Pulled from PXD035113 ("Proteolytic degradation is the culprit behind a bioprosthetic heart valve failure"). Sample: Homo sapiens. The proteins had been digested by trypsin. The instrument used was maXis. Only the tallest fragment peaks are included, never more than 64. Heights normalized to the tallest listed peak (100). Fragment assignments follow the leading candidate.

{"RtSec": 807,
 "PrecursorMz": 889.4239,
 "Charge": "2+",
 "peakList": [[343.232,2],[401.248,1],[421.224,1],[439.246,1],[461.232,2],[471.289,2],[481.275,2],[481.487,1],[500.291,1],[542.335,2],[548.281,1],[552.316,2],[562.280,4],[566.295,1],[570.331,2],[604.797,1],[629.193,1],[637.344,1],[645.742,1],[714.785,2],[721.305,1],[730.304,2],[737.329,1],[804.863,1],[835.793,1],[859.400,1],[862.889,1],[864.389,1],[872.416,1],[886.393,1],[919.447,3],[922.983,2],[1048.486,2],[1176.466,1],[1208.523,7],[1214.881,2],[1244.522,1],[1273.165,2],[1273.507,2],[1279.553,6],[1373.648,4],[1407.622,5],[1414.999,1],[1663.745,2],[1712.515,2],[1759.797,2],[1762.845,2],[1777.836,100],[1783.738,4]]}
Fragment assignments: [(1777.84, "precursor"), (1208.52, "y10"), (1279.55, "y11"), (1407.62, "y13"), (562.28, "y5"), (919.45, "y8"), (481.28, "b6-H2O"), (552.32, "b7-H2O"), (1048.49, "y9"), (461.23, "y4"), (570.33, "b7"), (859.40, "b9")]
Top hit: LGSLGAAC[Carbamidomethyl]EQTQTE[Carbamidomethyl]GAK
Conf.: less likely
Alternatives: LGSLGAAC[Carbamidomethyl]EQTQTEGAK[Carbamidomethyl] (less likely)
The site of the modification is ambiguous.
Neutral mass: 1776.833 Da